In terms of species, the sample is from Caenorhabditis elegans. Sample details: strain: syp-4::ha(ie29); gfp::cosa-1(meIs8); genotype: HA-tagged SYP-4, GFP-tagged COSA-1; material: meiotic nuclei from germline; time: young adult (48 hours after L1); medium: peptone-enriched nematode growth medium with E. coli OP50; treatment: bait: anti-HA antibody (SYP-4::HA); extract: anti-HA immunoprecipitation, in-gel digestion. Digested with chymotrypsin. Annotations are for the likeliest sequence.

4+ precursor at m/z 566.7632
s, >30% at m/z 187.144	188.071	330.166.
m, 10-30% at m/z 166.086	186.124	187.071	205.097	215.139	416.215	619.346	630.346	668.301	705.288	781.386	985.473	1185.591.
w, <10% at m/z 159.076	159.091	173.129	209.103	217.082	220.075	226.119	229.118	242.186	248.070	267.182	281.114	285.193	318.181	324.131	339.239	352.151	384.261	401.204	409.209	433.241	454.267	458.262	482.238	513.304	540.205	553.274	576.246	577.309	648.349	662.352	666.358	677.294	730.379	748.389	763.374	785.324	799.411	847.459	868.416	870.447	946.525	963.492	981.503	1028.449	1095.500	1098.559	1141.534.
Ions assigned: immonium W = 159.09, a2 = 187.14, y1 = 205.10, b2 = 215.14, y2 = 318.18, internal-DAH = 324.13, internal-KTAD = 416.22, internal-TDKI = 458.26, internal-HTDK = 482.24, b6 = 630.35, y5 = 662.35, y6 = 799.41, y7 = 870.45, y8 = 985.47, y9 = 1098.56, y10 = 1185.59
Rank 1: TIKTADC[Carbamidomethyl]EC[Carbamidomethyl]SIDAHTDKIW
ID confidence: firm
Modified residues: carbamidomethylation on C7 and carbamidomethylation on C9; Formula: C95H150N26O34S2; Precursor mass error: -0.5 ppm; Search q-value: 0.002; From protein: U3 small nucleolar RNA-associated protein 13 C-terminal domain-containing protein (CELE_Y53C12B.1, O18215); Position in protein: 593-611; Observed mass: 2263.024 Da; Order not fixed by the main ion series: T1-I2, K3-D6, C7-C9, T15-K17